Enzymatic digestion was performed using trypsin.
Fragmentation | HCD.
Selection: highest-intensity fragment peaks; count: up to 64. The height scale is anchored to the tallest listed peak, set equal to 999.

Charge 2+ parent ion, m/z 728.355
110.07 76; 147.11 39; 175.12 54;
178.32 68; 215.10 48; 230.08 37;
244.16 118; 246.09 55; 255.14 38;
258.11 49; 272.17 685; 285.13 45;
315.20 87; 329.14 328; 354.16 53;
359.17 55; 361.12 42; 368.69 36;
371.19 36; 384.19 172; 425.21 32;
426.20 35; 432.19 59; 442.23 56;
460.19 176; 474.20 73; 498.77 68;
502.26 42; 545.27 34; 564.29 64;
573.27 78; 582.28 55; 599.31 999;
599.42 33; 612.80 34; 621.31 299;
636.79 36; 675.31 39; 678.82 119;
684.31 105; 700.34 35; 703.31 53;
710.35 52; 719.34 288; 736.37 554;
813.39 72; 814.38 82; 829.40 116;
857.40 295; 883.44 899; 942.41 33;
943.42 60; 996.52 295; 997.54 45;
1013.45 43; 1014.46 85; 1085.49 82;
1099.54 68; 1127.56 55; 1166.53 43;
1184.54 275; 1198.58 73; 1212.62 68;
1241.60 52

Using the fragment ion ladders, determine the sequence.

Precursor m/z = 728.355, charge = 2+, neutral mass = 1454.695 Da.

y ladder from the C-terminus, baseline water + proton = 19.018:
y1 175.12: +156.10 = R
y2 272.17: +97.05 = P
y4 502.26: +230.09 = maybe E + T, or M + V; order not shown
y5 599.31: +97.05 = P
y6 736.37: +137.06 = H
y7 883.44: +147.07 = F
y8 996.52: +113.08 = L/I
y9 1127.56: +131.04 = M
y10 1241.60: +114.04 = N
Beyond the last y ion, up to the whole peptide (MH+): 214.10 = maybe D + V; order not shown

b series | from N-terminus | start H+ (1.007):
b2 215.10: +214.09 = maybe D + V; order not shown
b3 329.14: +114.04 = N
b4 460.19: +131.05 = M
b5 573.27: +113.08 = L/I
b7 857.40: +284.13 = maybe F + H; order not shown
b? 1184.54: +327.14 = maybe C(+125.05) + V; order not shown
Difference between MH+ less water and the last b ion: 253.15 = maybe P + R; order not shown

Reading, N- to C-terminus: [214.09]NMLFHP[230.09]PR (unresolved stretches are given as masses). L stands for leucine or isoleucine, which have the same mass.

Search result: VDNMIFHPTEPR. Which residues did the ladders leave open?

VD weighs 214.095, for the gap of 214.09.
TE weighs 230.090, for the gap of 230.09.
Whole peptide: calculated 1454.698 Da, measured 1454.695.

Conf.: 0.99
Fragment annotation:
175.12 y1
272.17 y2
502.26 y4
599.31 y5
736.37 y6
368.69 y6++
883.44 y7
442.23 y7++
996.52 y8
498.77 y8++
1127.56 y9
564.29 y9++
1241.60 y10
621.31 y10++
678.82 y11++
215.10 b2
329.14 b3
460.19 b4
573.27 b5
857.40 b7
1184.54 b10
255.14 y2-NH3
384.19 y3-NH3
582.28 y5-NH3
612.80 y10-NH3++
703.31 b6-NH3
1166.53 b10-H2O
432.19 a4
545.27 a5
829.40 a7
230.08 internal DN
246.09 internal NM
285.13 internal FH
359.17 internal NMI
361.12 internal DNM
474.20 internal DNMI
110.07 immonium H